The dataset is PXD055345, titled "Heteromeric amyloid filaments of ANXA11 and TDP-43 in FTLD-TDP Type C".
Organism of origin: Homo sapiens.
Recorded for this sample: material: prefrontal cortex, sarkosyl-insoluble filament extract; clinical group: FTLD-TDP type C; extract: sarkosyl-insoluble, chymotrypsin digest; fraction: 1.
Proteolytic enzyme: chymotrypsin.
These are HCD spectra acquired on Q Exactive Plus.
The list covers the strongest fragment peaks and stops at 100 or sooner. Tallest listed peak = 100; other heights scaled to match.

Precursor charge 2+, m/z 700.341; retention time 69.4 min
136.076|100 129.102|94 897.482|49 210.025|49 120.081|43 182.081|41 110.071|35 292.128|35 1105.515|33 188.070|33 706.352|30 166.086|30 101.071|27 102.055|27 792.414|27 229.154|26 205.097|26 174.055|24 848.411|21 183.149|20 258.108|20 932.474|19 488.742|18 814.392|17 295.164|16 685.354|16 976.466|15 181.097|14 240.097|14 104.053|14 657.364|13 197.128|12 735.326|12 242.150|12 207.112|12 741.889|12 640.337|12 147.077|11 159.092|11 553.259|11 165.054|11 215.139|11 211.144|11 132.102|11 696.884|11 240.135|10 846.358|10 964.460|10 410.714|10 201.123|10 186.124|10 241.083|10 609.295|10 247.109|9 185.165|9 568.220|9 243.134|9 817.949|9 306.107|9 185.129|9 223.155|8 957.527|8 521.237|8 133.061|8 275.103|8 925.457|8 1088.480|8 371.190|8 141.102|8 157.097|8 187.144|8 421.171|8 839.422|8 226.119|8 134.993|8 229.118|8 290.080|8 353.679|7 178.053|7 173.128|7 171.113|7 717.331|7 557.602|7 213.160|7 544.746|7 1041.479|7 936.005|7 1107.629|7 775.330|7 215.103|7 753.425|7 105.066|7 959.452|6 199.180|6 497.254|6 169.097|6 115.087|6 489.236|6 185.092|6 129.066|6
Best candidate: YQEKDALQEIY (very high)
Intensity explained: 26%
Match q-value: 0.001
From protein: 1-acyl-sn-glycerol-3-phosphate acyltransferase gamma (AGPAT3, Q9NRZ7)
Measured neutral mass: 1398.667 Da
Order taken from the database: Y1-Q2, K4-A6
Annotation: imm Y at 136.076; y1 at 182.081; b2 at 292.128; b9 at 1105.515; imm Q at 101.071; imm E at 102.055; b7 at 848.411; b8 2+ at 488.742; y2 at 295.164; b8 at 976.466; b6 at 735.326; b9 2+ at 553.259; b2-NH3 at 275.103; b9-NH3 at 1088.480; internal-LQE at 371.190; b3 at 421.171; b9-NH3 2+ at 544.746; b8-NH3 at 959.452